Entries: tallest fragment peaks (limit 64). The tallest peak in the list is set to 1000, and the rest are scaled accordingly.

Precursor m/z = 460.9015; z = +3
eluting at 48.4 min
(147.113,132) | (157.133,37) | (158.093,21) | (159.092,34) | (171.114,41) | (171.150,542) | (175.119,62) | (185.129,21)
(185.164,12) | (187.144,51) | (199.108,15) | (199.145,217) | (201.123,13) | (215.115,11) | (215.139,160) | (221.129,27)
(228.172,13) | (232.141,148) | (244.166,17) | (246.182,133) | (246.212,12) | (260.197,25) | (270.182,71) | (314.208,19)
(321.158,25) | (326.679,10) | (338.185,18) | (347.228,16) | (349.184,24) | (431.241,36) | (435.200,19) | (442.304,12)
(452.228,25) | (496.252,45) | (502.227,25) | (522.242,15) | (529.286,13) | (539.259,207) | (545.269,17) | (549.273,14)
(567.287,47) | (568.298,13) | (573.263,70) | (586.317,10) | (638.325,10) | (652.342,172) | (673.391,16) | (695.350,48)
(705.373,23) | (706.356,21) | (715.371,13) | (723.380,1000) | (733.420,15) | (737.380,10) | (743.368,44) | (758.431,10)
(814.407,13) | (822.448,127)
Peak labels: no assignments
Possible sequences: none found
Observed mass: 1379.683 Da
Seems to contain ions of: VVALSNYR, 2+, precursor 461.26. Ions: 175.119 (y1), 199.145 (b2), 270.182 (b3), 338.185 (y2), 452.228 (y3), 539.259 (y4), 652.342 (y5), 723.380 (y6), 822.448 (y7)

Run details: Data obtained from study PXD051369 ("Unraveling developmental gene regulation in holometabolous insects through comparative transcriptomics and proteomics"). Species sampled: Bombyx mori. Sample details: material: whole animal; time: pupa, day 3 post-pupation; stage: pupa. Protein cleavage by trypsin. MS2 spectra: HCD, acquired on Orbitrap Exploris 480.